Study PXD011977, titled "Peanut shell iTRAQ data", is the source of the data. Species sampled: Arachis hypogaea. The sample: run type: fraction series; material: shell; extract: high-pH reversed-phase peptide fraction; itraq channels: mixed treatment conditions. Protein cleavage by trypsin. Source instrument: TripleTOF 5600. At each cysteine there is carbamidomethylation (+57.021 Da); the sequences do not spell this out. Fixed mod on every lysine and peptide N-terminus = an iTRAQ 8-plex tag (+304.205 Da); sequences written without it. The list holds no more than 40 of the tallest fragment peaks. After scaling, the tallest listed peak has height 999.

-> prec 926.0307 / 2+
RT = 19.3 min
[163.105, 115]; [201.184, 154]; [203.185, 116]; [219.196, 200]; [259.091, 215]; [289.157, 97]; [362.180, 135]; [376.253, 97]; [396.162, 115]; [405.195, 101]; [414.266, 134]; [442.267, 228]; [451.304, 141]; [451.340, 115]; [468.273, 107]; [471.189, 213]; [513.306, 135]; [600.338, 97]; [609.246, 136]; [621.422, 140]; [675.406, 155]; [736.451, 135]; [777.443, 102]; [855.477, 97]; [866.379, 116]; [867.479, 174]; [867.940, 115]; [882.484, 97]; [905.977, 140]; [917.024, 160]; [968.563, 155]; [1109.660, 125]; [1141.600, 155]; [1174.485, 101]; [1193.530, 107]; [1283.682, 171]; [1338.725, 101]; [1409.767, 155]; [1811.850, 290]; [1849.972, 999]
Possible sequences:
- HAELQLLHESLTR: 90%
Elemental formula: C74[13C]7H135N24[15N]O24
Intensity explained: 20%
Backbone bonds with an ion: 5 of 12
Residues the ladder does not order: E3-Q5, H8-R13
Annotated peaks: 414.266 [a1], 442.267 [b1], 513.306 [b2], 855.477 [y7], 917.024 [parent-18^2], 968.563 [y8], 1109.660 [b7], 1338.725 [y11], 1409.767 [y12]